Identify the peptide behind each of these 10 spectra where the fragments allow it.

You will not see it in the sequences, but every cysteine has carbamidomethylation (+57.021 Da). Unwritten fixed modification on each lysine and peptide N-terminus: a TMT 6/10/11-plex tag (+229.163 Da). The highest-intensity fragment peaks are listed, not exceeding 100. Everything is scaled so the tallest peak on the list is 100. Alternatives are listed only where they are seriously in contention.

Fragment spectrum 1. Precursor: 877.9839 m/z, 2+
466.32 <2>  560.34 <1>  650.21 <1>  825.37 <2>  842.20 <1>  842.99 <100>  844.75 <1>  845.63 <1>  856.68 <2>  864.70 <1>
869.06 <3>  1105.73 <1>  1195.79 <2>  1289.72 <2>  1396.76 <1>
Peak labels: 466.32 -> y4 | 560.34 -> b4 | 869.06 -> parent-H2O(2+) | 1195.79 -> y11 | 1289.72 -> b11
Hits: {"EGGSPALSTLFPPPR": "60%"}

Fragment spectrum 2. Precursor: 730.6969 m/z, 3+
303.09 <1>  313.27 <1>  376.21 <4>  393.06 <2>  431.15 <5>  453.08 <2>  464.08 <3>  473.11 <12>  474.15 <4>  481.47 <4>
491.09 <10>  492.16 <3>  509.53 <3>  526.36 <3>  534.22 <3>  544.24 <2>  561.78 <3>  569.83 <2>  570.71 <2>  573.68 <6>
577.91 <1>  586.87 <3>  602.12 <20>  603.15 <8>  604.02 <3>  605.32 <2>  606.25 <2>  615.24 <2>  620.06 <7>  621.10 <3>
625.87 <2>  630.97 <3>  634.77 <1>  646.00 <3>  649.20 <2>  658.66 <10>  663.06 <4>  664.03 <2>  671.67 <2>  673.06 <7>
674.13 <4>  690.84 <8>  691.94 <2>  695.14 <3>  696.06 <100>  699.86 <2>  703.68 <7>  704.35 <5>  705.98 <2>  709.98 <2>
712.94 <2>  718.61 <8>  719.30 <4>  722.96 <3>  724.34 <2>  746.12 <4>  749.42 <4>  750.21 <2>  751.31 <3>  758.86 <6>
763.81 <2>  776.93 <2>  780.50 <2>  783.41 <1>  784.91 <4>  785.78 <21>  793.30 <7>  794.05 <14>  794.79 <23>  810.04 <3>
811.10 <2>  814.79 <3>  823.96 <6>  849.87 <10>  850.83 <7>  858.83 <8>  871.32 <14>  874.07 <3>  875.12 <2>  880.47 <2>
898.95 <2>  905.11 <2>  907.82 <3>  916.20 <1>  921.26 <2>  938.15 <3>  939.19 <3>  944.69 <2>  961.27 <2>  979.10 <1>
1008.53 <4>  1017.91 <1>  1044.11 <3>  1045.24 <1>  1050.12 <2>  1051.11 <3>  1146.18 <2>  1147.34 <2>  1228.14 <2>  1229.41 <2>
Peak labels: 431.15 -> y3 | 544.24 -> y4 | 586.87 -> y10(2+) | 602.12 -> b11(2+) | 658.66 -> b12(2+) | 871.32 -> b16-H2O(2+)
Hits: {"ESGAGGGCLQGLQDSLQQR": "90%"}
PTMs: only the fixed ones
Monoisotopic mass: 2189.0698 Da
Bonds covered: 5 of 18
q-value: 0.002

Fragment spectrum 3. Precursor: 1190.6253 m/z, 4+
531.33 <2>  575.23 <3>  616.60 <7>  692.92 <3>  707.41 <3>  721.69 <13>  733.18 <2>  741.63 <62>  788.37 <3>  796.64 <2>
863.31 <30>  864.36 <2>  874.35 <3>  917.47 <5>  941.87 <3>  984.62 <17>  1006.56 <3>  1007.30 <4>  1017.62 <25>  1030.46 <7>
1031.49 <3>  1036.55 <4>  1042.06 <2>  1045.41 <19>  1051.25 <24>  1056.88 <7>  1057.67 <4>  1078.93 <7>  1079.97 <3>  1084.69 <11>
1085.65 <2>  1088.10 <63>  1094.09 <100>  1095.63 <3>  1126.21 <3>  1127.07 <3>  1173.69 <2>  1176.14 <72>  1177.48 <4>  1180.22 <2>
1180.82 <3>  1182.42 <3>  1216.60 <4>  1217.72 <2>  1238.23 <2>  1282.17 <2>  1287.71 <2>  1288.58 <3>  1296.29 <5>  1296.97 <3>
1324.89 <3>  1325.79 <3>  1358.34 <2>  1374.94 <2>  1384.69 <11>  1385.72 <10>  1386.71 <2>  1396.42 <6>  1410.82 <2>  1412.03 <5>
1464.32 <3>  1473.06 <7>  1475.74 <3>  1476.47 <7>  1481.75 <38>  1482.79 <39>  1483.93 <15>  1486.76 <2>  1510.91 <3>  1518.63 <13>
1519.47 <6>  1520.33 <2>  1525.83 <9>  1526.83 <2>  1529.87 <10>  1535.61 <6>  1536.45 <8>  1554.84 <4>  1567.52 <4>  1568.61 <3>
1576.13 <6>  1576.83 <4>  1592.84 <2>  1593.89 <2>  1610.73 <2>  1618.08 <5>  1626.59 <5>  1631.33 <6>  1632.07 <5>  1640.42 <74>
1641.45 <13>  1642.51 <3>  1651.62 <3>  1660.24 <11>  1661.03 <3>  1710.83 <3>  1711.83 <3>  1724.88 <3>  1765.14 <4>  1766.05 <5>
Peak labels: 531.33 -> y4 | 575.23 -> b3 | 721.69 -> b9(2+) | 741.63 -> y13(2+) | 788.37 -> y6 | 863.31 -> b12(2+) | 917.47 -> y7 | 984.62 -> b24(3+) | 1030.46 -> y8 | 1031.49 -> y8+i | 1051.25 -> y29(3+) or b26(3+) | 1216.60 -> y10 | 1217.72 -> y10+i | 1287.71 -> y11 | 1374.94 -> y25(2+) | 1384.69 -> y12 | 1385.72 -> y12+i | 1475.74 -> b24(2+) | 1481.75 -> y13 | 1482.79 -> y27(2+) | 1518.63 -> y28(2+) | 1660.24 -> y31(2+) | 1710.83 -> y15 | 1711.83 -> y15+i | 1724.88 -> b12 | 1765.14 -> y33(2+)
Hits: {"DTELGEKPLPADASEQGRPSTAIQVTQPPASVLEQEQVER": "99%"}
PTMs: only the fixed ones
Monoisotopic mass: 4758.4718 Da
Bonds covered: 16 of 39
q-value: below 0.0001

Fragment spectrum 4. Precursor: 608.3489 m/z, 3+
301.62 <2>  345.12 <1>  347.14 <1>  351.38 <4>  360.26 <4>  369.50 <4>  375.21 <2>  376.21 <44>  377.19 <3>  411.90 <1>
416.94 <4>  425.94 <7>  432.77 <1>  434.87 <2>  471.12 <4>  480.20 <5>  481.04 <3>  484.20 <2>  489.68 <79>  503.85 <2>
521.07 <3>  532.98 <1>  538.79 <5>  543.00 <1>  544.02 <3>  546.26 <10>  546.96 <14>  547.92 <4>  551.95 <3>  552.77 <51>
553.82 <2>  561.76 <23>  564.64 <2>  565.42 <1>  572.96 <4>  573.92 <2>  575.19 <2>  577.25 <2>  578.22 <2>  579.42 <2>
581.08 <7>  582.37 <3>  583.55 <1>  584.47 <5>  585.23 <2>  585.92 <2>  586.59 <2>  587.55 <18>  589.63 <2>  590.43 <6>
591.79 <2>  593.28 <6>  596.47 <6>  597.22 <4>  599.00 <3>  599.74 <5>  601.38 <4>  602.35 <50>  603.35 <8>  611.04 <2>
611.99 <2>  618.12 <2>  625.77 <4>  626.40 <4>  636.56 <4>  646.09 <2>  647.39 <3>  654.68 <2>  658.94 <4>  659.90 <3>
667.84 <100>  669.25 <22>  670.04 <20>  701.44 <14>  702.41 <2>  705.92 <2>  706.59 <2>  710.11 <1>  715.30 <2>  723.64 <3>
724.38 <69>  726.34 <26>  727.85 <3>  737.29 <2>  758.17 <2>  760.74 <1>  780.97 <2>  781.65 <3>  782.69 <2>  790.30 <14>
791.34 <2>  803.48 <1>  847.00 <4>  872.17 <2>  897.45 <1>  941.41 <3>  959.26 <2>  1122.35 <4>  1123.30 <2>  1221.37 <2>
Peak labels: 376.21 -> y1 | 377.19 -> y1+i | 489.68 -> y2 | 552.77 -> b9-H2O(2+) | 561.76 -> b9(2+) | 602.35 -> y3 | 603.35 -> y3+i | 667.84 -> b11(2+) | 669.25 -> b5-H2O | 701.44 -> y4 | 702.41 -> y4+i | 724.38 -> b12(2+) | 959.26 -> b8 | 1122.35 -> b9 | 1123.30 -> b9+i
Hits: {"DSPTGANSYVIIK": "99%"}
PTMs: only the fixed ones
Monoisotopic mass: 1822.0242 Da
Bonds covered: 5 of 12
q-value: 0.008

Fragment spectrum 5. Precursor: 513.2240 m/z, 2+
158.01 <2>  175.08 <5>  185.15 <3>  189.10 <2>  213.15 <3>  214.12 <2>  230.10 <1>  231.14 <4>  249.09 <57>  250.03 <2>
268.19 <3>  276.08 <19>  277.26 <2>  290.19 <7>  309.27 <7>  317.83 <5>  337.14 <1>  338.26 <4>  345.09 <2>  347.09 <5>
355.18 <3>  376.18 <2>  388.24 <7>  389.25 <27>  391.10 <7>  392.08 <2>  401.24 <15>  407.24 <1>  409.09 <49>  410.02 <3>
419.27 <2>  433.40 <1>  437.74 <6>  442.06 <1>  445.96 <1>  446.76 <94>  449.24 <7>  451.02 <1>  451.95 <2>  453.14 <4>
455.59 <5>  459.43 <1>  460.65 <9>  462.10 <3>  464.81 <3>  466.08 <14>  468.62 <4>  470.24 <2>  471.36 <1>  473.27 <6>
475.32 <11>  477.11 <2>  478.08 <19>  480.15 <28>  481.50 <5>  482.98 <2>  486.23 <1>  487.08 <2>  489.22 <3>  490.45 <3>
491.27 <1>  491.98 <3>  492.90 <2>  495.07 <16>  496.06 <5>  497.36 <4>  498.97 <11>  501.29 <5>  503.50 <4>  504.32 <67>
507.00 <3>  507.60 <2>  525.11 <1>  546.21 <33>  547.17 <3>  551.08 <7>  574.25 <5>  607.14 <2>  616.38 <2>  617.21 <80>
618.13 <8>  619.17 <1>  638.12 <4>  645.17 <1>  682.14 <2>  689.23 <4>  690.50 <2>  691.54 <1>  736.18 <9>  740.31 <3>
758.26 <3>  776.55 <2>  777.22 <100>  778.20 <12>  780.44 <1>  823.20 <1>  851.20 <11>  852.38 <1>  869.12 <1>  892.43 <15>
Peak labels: 231.14 -> y2-H2O | 249.09 -> y2 | 388.24 -> b2 | 391.10 -> y3-H2O | 392.08 -> y3-H2O+i | 409.09 -> y3 | 410.02 -> y3+i | 462.10 -> y4-H2O | 475.32 -> b3 | 480.15 -> y4 | 504.32 -> parent-H2O(2+) | 546.21 -> b4 | 547.17 -> b4+i | 551.08 -> y5 | 617.21 -> b5 | 618.13 -> b5+i | 638.12 -> y6 | 777.22 -> b6 | 778.20 -> b6+i | 892.43 -> b7
Hits: {"GTSAACDD": "99%"}
PTMs: only the fixed ones
Monoisotopic mass: 1024.4334 Da
Bonds covered: 6 of 7
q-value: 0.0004

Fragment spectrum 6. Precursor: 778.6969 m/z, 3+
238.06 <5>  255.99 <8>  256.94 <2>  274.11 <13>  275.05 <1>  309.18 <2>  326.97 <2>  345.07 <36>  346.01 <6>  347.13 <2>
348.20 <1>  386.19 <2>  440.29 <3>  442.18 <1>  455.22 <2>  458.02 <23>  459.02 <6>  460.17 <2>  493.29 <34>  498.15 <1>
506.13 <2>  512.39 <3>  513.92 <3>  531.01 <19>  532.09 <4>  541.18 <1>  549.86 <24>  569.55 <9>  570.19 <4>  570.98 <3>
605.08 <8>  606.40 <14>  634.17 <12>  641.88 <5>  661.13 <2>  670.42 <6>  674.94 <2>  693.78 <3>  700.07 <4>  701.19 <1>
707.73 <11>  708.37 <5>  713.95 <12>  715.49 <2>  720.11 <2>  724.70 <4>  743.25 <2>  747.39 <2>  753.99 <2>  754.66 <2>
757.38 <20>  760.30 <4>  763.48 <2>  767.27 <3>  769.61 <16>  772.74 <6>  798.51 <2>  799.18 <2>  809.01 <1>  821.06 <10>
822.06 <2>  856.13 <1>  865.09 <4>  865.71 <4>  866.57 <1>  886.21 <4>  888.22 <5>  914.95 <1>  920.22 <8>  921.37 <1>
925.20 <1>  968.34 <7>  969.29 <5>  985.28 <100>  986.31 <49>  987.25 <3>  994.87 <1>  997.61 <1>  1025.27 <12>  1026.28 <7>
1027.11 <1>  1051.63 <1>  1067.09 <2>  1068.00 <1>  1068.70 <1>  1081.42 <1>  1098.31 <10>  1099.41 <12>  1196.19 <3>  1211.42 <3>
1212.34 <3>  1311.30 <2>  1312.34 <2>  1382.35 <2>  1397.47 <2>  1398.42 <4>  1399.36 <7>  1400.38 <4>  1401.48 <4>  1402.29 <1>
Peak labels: 506.13 -> y4 | 569.55 -> b8(2+) or y14(3+) | 605.08 -> y5 | 634.17 -> b9(2+) | 700.07 -> b5 | 701.19 -> b5+i | 707.73 -> b10(2+) | 720.11 -> y6 | 724.70 -> y12(2+) | 757.38 -> b11(2+) | 772.74 -> parent-H2O(3+) | 821.06 -> y7 | 822.06 -> y7+i | 886.21 -> b6 | 920.22 -> y8 | 921.37 -> y8+i | 1311.30 -> y11 | 1312.34 -> y11+i
Hits: {"TNSPAWHDEFVTDVCNGR": "99%"}
PTMs: only the fixed ones
Monoisotopic mass: 2333.0698 Da
Bonds covered: 9 of 17
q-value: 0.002

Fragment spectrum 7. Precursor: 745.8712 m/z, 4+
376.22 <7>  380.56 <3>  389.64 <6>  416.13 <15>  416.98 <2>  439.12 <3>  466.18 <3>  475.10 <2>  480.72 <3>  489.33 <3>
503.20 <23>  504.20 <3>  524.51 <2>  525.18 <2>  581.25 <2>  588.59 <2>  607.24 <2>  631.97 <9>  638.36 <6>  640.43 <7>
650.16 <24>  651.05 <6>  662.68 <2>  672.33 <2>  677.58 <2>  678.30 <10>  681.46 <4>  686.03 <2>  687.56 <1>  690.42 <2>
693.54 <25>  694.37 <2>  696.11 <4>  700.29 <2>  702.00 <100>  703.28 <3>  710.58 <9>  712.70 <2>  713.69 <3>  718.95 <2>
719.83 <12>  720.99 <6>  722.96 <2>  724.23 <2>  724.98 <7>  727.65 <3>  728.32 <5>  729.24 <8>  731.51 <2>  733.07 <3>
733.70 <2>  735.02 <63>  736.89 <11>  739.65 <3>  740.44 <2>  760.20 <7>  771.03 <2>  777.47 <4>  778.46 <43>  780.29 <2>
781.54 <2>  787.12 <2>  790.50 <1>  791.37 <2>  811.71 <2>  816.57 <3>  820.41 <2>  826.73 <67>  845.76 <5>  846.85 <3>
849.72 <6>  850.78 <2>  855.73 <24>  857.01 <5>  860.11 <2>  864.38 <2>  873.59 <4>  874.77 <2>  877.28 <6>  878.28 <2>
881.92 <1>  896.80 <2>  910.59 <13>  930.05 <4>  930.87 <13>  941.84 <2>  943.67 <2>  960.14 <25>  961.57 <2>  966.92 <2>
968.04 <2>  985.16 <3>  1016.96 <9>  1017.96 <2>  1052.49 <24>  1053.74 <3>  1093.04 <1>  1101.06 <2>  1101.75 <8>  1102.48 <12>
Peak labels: 416.13 -> y4 | 416.98 -> y4+i | 503.20 -> y5 | 504.20 -> y5+i | 650.16 -> y6 | 651.05 -> y6+i | 678.30 -> y19(3+) | 778.46 -> y7 | 877.28 -> y8 | 878.28 -> y8+i | 910.59 -> b15(2+) | 960.14 -> b16(2+) | 1016.96 -> b17(2+) or y19(2+) | 1052.49 -> b18(2+) | 1102.48 -> b19(2+)
Hits: {"VPTTASYVFDAHDGEVNAVQFSPGSR": "90%"}
PTMs: only the fixed ones
Monoisotopic mass: 2979.4566 Da
Bonds covered: 8 of 25
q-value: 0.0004

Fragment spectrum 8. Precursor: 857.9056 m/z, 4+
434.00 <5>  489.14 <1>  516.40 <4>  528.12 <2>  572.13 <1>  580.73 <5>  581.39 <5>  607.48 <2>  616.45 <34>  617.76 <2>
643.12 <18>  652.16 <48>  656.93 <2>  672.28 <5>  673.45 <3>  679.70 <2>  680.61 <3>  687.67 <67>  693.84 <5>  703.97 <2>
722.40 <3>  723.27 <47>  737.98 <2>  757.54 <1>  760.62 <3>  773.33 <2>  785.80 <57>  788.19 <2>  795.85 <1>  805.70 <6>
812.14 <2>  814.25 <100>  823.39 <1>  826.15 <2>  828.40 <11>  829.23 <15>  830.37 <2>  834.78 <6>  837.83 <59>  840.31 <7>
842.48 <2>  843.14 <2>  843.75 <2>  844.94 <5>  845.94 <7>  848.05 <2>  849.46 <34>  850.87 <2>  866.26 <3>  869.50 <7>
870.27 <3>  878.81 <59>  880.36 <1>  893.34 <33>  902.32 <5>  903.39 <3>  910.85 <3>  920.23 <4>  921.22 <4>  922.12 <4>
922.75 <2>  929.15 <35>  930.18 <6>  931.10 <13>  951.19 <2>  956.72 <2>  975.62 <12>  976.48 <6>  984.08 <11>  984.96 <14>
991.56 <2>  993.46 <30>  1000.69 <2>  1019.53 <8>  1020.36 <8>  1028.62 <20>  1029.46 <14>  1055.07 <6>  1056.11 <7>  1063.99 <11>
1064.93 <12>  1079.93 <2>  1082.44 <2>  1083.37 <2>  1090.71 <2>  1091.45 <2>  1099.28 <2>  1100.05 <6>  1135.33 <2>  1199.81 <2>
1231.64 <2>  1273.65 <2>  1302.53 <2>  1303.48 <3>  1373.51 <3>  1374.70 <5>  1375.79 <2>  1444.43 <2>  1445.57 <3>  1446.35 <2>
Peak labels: 616.45 -> b9(2+) | 643.12 -> y11(2+) | 672.28 -> b4 | 673.45 -> b4+i | 773.33 -> b5 | 785.80 -> y14(2+) | 814.25 -> y15(2+) | 878.81 -> y16(2+) | 929.15 -> y17(2+) | 984.08 -> y18-H2O(2+) | 1019.53 -> y19-H2O(2+) | 1028.62 -> y19(2+) | 1063.99 -> y20(2+) or b19-H2O(2+)
Hits: {"QSQVTEEEAAAAQTEGPSTPSSFPAQEEHR": "99%"}
PTMs: only the fixed ones
Monoisotopic mass: 3427.5967 Da
Bonds covered: 9 of 29
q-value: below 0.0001

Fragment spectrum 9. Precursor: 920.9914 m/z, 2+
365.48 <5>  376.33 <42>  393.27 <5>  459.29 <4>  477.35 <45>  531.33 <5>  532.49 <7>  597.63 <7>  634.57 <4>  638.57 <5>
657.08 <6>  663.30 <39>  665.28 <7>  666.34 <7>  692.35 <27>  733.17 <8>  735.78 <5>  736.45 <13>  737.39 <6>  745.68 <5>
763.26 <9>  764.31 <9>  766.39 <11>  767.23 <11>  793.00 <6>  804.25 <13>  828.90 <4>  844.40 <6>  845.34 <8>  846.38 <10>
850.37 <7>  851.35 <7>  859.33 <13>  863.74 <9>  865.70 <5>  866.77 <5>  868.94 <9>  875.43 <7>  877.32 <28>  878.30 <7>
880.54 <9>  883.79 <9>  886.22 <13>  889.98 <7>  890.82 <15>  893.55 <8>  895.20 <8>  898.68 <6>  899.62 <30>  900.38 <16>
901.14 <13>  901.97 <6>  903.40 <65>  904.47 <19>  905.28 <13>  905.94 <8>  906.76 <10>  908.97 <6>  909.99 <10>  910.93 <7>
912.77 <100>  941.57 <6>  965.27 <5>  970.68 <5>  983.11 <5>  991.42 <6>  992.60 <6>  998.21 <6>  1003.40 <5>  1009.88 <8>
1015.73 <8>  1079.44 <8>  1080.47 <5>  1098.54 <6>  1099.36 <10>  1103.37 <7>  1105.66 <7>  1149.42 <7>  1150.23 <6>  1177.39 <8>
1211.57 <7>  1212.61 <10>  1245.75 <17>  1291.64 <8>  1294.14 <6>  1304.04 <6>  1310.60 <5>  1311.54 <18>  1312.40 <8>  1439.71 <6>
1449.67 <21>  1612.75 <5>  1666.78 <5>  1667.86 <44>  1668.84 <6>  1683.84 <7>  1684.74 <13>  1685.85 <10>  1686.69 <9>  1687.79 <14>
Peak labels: 393.27 -> b1 | 531.33 -> y4 | 665.28 -> b4 | 736.45 -> b5 | 737.39 -> b5+i | 844.40 -> y7 | 850.37 -> b6 | 991.42 -> y8 | 1098.54 -> b8 | 1105.66 -> y9 | 1211.57 -> b9 | 1310.60 -> b10 | 1666.78 -> b13
Hits: {"YGTNANFTLVQLDR": "90%"}
PTMs: only the fixed ones
Monoisotopic mass: 1839.9682 Da
Bonds covered: 9 of 13
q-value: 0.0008

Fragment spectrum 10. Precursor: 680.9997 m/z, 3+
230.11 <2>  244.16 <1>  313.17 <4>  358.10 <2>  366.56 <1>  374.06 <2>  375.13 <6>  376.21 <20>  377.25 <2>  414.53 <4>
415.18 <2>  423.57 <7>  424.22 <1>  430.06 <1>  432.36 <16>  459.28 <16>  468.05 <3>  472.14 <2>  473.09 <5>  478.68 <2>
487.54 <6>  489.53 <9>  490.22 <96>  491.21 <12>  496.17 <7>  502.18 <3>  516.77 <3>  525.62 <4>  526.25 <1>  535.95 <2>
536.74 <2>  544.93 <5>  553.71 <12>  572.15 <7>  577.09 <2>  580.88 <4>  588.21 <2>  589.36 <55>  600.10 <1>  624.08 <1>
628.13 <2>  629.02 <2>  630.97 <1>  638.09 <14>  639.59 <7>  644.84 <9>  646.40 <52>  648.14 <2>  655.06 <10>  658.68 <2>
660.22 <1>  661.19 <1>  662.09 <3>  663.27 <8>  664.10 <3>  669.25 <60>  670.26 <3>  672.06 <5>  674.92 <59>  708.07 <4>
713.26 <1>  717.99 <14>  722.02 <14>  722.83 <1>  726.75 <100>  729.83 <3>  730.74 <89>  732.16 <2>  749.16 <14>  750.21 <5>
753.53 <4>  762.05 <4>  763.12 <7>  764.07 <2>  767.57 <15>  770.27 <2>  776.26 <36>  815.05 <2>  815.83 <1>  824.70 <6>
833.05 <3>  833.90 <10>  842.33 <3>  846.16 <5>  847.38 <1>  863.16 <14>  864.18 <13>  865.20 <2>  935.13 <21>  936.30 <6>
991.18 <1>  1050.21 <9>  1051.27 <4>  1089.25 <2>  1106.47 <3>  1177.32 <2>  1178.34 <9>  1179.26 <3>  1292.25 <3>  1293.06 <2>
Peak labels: 375.13 -> y4(2+) | 376.21 -> y1 | 377.25 -> y1+i | 432.36 -> y5(2+) or b6(2+) | 459.28 -> b7-H2O(2+) | 468.05 -> b7(2+) | 472.14 -> y2-H2O | 473.09 -> y2-NH3 | 490.22 -> y2 | 491.21 -> y2+i | 496.17 -> y6(2+) | 502.18 -> b3 | 525.62 -> b8(2+) | 553.71 -> y7(2+) | 572.15 -> y3-NH3 | 589.36 -> y8(2+) or y3 | 638.09 -> b10-H2O(2+) or b10-NH3(2+) | 639.59 -> y9(2+) | 646.40 -> b10(2+) | 662.09 -> b4 | 674.92 -> parent-H2O(3+) | 726.75 -> b11(2+) | 732.16 -> y4-NH3 | 749.16 -> y4 | 750.21 -> y4+i | 763.12 -> b5 | 764.07 -> b5+i | 767.57 -> b12-H2O(2+) or b12-NH3(2+) | 776.26 -> b12(2+) | 863.16 -> y5 | 935.13 -> b7 | 936.30 -> b7+i | 1050.21 -> b8 | 1051.27 -> b8+i | 1106.47 -> y7 | 1178.34 -> b9 | 1179.26 -> b9+i | 1292.25 -> b10 | 1293.06 -> b10+i
Hits: {"TGNCTTADQNCVNK": "99%"}
PTMs: only the fixed ones
Monoisotopic mass: 2039.9770 Da
Bonds covered: 10 of 13
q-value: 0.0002

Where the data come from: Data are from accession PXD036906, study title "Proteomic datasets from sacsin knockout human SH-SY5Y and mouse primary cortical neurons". Taxonomy: Mus musculus. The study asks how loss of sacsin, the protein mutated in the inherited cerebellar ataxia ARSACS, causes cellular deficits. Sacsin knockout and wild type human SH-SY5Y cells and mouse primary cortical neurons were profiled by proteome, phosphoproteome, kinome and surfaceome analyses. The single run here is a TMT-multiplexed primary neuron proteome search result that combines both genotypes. For digestion, trypsin was used. Fragmentation used: CID. MS2 resolution: low (0.5 m/z tolerance).